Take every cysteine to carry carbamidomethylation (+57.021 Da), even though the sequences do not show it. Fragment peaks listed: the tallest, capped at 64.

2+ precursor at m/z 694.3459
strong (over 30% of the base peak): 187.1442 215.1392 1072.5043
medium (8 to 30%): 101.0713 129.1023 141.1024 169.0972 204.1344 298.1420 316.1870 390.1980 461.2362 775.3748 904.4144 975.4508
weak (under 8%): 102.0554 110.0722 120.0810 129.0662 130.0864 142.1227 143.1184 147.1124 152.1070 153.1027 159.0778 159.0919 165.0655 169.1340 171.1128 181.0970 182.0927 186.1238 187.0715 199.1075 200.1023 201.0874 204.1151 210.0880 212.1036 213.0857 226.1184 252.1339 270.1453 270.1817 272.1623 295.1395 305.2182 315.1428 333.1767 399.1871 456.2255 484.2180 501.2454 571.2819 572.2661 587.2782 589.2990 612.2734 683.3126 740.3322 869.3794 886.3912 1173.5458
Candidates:
1. TLTPAEWQAGEGK, secure
Calculated mass: 1386.6779 Da; Mass error: -0.5 ppm; Intensity explained: 91%; Protein: BolA family transcriptional regulator (bolA, Q0K684); Location: 70-82; Precursor neutral mass: 1386.677 Da
Fragment annotation:
- imm Q, 101.07
- imm E, 102.06
- AG internal, 129.07
- y1-H2O, 129.10
- y1-NH3, 130.09
- PA-CO internal, 141.10
- y1, 147.11
- GE-CO internal, 159.08
- imm W, 159.09
- PA internal, 169.10
- TP-CO internal, 171.11
- TP-H2O internal, 181.10
- y2-H2O, 186.12
- GE internal, 187.07
- a2, 187.14
- TP internal, 199.11
- QA internal, 200.10
- AE internal, 201.09
- y2, 204.13
- b2, 215.14
- TPA-H2O internal, 252.13
- TPA internal, 270.15
- PAE internal, 298.14
- WQ internal, 315.14
- b3, 316.19
- y3, 333.18
- y4, 390.20
- TPAE internal, 399.19
- y5, 461.24
- PAEW internal, 484.22
- y6-H2O, 571.28
- y6-NH3, 572.27
- y11 2+, 587.28
- y6, 589.30
- PAEWQ internal, 612.27
- PAEWQA internal, 683.31
- y7, 775.37
- y8, 904.41
- y9, 975.45
- y10, 1072.50
- y11, 1173.55

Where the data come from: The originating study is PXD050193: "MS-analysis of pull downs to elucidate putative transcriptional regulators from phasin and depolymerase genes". Sample organism: Cupriavidus necator H16. Sample details: strain: Re2058/pCB113 (derived from H16); material: promoter pull-down eluate from crude protein extract; medium: mineral salts medium with canola oil and urea; treatment: promoter DNA pull-down. Protease: trypsin. Mass spectrometer: Q Exactive HF. Multiply charged fragments may be listed at their singly charged m/z, since the data were charge-deconvoluted.